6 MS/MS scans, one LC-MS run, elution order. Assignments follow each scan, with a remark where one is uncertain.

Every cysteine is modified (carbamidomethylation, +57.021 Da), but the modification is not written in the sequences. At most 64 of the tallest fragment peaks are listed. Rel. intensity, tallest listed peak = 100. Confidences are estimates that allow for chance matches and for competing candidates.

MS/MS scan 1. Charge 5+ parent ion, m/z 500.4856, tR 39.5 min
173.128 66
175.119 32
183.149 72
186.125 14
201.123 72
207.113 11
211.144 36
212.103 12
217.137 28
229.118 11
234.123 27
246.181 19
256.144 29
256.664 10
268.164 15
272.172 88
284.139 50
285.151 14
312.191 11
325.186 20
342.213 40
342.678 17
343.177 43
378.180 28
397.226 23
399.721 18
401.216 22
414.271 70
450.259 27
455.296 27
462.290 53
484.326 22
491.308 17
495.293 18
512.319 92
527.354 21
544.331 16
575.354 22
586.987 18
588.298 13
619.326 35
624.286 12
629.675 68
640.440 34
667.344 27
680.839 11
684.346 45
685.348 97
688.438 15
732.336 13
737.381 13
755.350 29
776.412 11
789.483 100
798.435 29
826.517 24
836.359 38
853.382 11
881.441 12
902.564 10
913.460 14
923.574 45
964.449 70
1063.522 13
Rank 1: KVNLGVGAYRDESGKPWILPAVK as its M+1 isotope, confident, 99%
Assignments:
173.128 66 ?
175.119 32 ?
183.149 72 ?
186.125 14 ?
201.123 72 ?
207.113 11 ?
211.144 36 b2-17
212.103 12 ?
217.137 28 ?
229.118 11 ?
234.123 27 ?
246.181 19 y2
256.144 29 ?
256.664 10 b5^2
268.164 15 internal PAV
272.172 88 ?
284.139 50 ?
285.151 14 ?
312.191 11 ?
325.186 20 b3-17
342.213 40 b3
342.678 17 ?
343.177 43 ?
378.180 28 ?
397.226 23 internal PWI
399.721 18 ?
401.216 22 ?
414.271 70 y4
450.259 27 ?
455.296 27 b4
462.290 53 y8^2
484.326 22 a5
491.308 17 ?
495.293 18 b5-17
512.319 92 b5
527.354 21 y5
544.331 16 ?
575.354 22 ?
586.987 18 y15^3
588.298 13 ?
619.326 35 ?
624.286 12 ?
629.675 68 y17^3
640.440 34 y6
667.344 27 ?
680.839 11 ?
684.346 45 ?
685.348 97 ?
688.438 15 ?
732.336 13 ?
737.381 13 ?
755.350 29 ?
776.412 11 ?
789.483 100 ?
798.435 29 ?
826.517 24 y7
836.359 38 ?
853.382 11 ?
881.441 12 ?
902.564 10 ?
913.460 14 ?
923.574 45 y8
964.449 70 ?
1063.522 13 ?

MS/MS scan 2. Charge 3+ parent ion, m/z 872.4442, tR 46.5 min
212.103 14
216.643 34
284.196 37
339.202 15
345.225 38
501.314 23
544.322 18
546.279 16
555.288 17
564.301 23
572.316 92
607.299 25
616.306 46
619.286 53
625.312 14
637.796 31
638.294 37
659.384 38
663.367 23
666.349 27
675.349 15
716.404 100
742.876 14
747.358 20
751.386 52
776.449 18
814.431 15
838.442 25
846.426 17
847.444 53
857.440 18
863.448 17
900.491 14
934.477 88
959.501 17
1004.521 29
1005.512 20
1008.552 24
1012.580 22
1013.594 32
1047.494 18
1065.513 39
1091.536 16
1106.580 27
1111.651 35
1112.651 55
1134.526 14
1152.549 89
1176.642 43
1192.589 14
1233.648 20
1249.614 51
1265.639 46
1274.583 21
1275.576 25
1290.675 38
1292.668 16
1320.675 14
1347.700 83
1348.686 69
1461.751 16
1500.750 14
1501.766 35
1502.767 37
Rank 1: RGTGTVPTSFSTGVISMSMGGTGVGLR as its M+2 isotope, confident, 99%
Assignments:
212.103 14 ?
216.643 34 ?
284.196 37 ?
339.202 15 ?
345.225 38 y3
501.314 23 y5
544.322 18 a6
546.279 16 b11^2
555.288 17 b6-17
564.301 23 ?
572.316 92 b6
607.299 25 ?
616.306 46 b13-18^2
619.286 53 ?
625.312 14 b13^2
637.796 31 ?
638.294 37 ?
659.384 38 y7
663.367 23 ?
666.349 27 ?
675.349 15 ?
716.404 100 y8
742.876 14 ?
747.358 20 ?
751.386 52 ?
776.449 18 ?
814.431 15 ?
838.442 25 ?
846.426 17 ?
847.444 53 y9
857.440 18 b9
863.448 17 ?
900.491 14 ?
934.477 88 y10
959.501 17 ?
1004.521 29 b10
1005.512 20 ?
1008.552 24 ?
1012.580 22 ?
1013.594 32 ?
1047.494 18 ?
1065.513 39 y11
1091.536 16 b11
1106.580 27 ?
1111.651 35 ?
1112.651 55 ?
1134.526 14 y12-18
1152.549 89 y12
1176.642 43 ?
1192.589 14 b12
1233.648 20 ?
1249.614 51 b13
1265.639 46 y13
1274.583 21 ?
1275.576 25 ?
1290.675 38 ?
1292.668 16 ?
1320.675 14 ?
1347.700 83 ?
1348.686 69 b14
1461.751 16 ?
1500.750 14 ?
1501.766 35 ?
1502.767 37 ?

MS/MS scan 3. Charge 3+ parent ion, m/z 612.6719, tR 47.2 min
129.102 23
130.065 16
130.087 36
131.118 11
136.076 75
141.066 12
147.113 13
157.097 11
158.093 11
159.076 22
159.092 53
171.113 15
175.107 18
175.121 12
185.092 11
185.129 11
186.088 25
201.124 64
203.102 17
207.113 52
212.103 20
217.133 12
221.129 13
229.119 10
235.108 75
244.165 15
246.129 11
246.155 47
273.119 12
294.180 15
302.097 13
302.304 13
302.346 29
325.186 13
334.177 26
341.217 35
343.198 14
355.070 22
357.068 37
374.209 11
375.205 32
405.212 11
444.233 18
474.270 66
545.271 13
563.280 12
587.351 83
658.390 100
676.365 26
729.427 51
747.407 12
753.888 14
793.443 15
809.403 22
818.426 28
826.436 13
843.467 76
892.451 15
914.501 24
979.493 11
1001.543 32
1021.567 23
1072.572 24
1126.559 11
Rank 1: no reliable match

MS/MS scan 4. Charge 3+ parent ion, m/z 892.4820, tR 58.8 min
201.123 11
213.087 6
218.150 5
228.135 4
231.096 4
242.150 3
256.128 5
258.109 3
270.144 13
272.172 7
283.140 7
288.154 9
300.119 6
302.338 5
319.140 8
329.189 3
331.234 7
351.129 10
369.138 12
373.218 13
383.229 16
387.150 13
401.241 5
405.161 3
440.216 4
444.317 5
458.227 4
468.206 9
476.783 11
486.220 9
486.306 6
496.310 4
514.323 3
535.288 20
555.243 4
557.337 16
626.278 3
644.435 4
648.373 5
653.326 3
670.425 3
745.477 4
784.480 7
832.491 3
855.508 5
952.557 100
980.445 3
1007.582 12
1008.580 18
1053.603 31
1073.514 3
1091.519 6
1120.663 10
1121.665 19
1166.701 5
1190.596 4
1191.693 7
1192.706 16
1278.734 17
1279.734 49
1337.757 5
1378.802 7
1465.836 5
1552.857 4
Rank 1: SLSILQNDGYVFGNLTPANIAITPR as its M+1 isotope, confident, 99%
Assignments:
201.123 11 b2
213.087 6 ?
218.150 5 ?
228.135 4 internal NL
231.096 4 ?
242.150 3 internal LQ
256.128 5 ?
258.109 3 ?
270.144 13 b3-18
272.172 7 y2
283.140 7 internal PAN
288.154 9 b3
300.119 6 ?
302.338 5 ?
319.140 8 internal FGN
329.189 3 ?
331.234 7 ?
351.129 10 ?
369.138 12 ?
373.218 13 y3
383.229 16 b4-18
387.150 13 ?
401.241 5 b4
405.161 3 ?
440.216 4 ?
444.317 5 ?
458.227 4 ?
468.206 9 ?
476.783 11 y9^2
486.220 9 ?
486.306 6 y4
496.310 4 b5-18
514.323 3 b5
535.288 20 ?
555.243 4 ?
557.337 16 y5
626.278 3 ?
644.435 4 ?
648.373 5 ?
653.326 3 ?
670.425 3 y6
745.477 4 ?
784.480 7 y7
832.491 3 ?
855.508 5 y8
952.557 100 y9
980.445 3 ?
1007.582 12 ?
1008.580 18 ?
1053.603 31 y10
1073.514 3 b10-18
1091.519 6 b10
1120.663 10 ?
1121.665 19 ?
1166.701 5 y11
1190.596 4 b11
1191.693 7 ?
1192.706 16 ?
1278.734 17 ?
1279.734 49 ?
1337.757 5 y13
1378.802 7 ?
1465.836 5 ?
1552.857 4 ?

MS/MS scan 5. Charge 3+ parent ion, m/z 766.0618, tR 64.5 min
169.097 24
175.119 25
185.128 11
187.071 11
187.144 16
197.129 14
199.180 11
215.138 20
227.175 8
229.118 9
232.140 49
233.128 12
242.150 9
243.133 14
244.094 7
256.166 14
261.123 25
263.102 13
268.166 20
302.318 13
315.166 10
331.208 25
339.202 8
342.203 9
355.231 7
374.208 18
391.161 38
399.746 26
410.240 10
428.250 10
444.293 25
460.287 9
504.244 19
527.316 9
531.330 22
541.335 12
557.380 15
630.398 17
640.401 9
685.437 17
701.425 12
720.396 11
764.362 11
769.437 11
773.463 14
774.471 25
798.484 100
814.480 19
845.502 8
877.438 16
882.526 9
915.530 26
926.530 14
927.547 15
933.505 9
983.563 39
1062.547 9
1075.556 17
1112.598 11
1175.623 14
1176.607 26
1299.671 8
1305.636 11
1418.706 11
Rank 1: FDQLPYILETCTEQLLVGR as its M+1 isotope, confident, 99%
Assignments:
169.097 24 ?
175.119 25 y1
185.128 11 ?
187.071 11 ?
187.144 16 ?
197.129 14 ?
199.180 11 ?
215.138 20 ?
227.175 8 ?
229.118 9 ?
232.140 49 y2
233.128 12 ?
242.150 9 ?
243.133 14 ?
244.094 7 ?
256.166 14 ?
261.123 25 ?
263.102 13 b2
268.166 20 ?
302.318 13 ?
315.166 10 ?
331.208 25 y3
339.202 8 internal QLP
342.203 9 ?
355.231 7 internal QLL
374.208 18 internal LPY
391.161 38 b3
399.746 26 ?
410.240 10 ?
428.250 10 ?
444.293 25 y4
460.287 9 ?
504.244 19 b4
527.316 9 ?
531.330 22 ?
541.335 12 ?
557.380 15 y5
630.398 17 ?
640.401 9 ?
685.437 17 y6
701.425 12 ?
720.396 11 ?
764.362 11 b6
769.437 11 ?
773.463 14 ?
774.471 25 ?
798.484 100 ?
814.480 19 y7
845.502 8 ?
877.438 16 b7
882.526 9 ?
915.530 26 y8
926.530 14 ?
927.547 15 ?
933.505 9 ?
983.563 39 ?
1062.547 9 ?
1075.556 17 y9
1112.598 11 ?
1175.623 14 ?
1176.607 26 y10
1299.671 8 ?
1305.636 11 y11
1418.706 11 ?

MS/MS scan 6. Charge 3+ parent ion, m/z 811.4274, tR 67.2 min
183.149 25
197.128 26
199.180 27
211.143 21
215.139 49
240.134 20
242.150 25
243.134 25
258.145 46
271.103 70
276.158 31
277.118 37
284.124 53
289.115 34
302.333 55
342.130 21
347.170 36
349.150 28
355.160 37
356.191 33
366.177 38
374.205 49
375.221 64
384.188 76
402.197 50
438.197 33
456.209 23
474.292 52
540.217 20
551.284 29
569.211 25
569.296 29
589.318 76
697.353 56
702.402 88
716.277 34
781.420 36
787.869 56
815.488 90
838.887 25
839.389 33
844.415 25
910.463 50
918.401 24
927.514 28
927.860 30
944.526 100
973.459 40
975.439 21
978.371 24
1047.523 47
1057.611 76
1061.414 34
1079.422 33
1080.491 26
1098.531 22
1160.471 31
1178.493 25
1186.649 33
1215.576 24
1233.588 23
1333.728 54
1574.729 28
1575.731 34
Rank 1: GSGSIPADATLQFEIELLDVVEK as its M+1 isotope, confident, 99%
Assignments:
183.149 25 internal IP-28
197.128 26 internal TL-18
199.180 27 ?
211.143 21 internal IP
215.139 49 internal TL
240.134 20 ?
242.150 25 internal LQ
243.134 25 internal EI
258.145 46 y2-18
271.103 70 b4-18
276.158 31 y2
277.118 37 internal FE
284.124 53 internal PAD
289.115 34 b4
302.333 55 ?
342.130 21 ?
347.170 36 ?
349.150 28 ?
355.160 37 internal PADA
356.191 33 ?
366.177 38 ?
374.205 49 a5
375.221 64 y3
384.188 76 b5-18
402.197 50 b5
438.197 33 ?
456.209 23 internal PADAT
474.292 52 y4
540.217 20 ?
551.284 29 ?
569.211 25 ?
569.296 29 internal PADATL
589.318 76 y5
697.353 56 ?
702.402 88 y6
716.277 34 ?
781.420 36 ?
787.869 56 ?
815.488 90 y7
838.887 25 ?
839.389 33 b10-18
844.415 25 ?
910.463 50 ?
918.401 24 ?
927.514 28 y8-17
927.860 30 ?
944.526 100 y8
973.459 40 ?
975.439 21 ?
978.371 24 ?
1047.523 47 ?
1057.611 76 y9
1061.414 34 ?
1079.422 33 ?
1080.491 26 ?
1098.531 22 b12
1160.471 31 ?
1178.493 25 ?
1186.649 33 y10
1215.576 24 ?
1233.588 23 ?
1333.728 54 y11
1574.729 28 ?
1575.731 34 ?

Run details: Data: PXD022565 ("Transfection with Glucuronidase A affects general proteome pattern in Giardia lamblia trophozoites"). Taxonomy: Giardia duodenalis assemblage B. Recorded for this sample: strain: WBC6; material: trophozoites; genotype: wild type (untransfected); medium: modified TYI-S-33. The peptides come from proteins digested with trypsin. The instrument in this experiment was Q Exactive HF; ions were fragmented by HCD.